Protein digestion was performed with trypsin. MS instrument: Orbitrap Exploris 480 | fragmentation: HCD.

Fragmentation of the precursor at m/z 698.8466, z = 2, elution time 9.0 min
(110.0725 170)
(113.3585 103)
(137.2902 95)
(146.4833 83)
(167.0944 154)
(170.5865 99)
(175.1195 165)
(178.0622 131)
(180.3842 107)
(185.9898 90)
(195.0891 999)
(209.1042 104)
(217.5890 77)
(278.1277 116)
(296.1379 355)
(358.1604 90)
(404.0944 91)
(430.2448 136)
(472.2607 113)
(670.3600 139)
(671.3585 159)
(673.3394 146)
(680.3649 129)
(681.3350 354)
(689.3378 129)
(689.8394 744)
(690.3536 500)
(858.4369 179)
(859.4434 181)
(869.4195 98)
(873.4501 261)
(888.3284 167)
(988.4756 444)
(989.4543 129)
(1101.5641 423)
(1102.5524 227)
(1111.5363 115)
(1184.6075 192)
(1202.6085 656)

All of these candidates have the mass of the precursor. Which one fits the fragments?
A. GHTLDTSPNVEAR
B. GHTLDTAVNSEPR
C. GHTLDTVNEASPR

C, peptide GHTLDTVNEASPR. Ion matches (b and y): 7 for A, 7 for B and 9 for C.

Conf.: confident, 99%
Annotation: Imm-H (110.0725), a2+ (167.0944), y1+ (175.1195), b2+ (195.0891), b3-H2O+ (278.1277), b3+ (296.1379), y4+ (430.2448), y6+ (673.3394), precursor-H2O++ (689.8394), y8+ (873.4501), y9+ (988.4756), y10+ (1101.5641), y11-H2O+ (1184.6075), y11+ (1202.6085)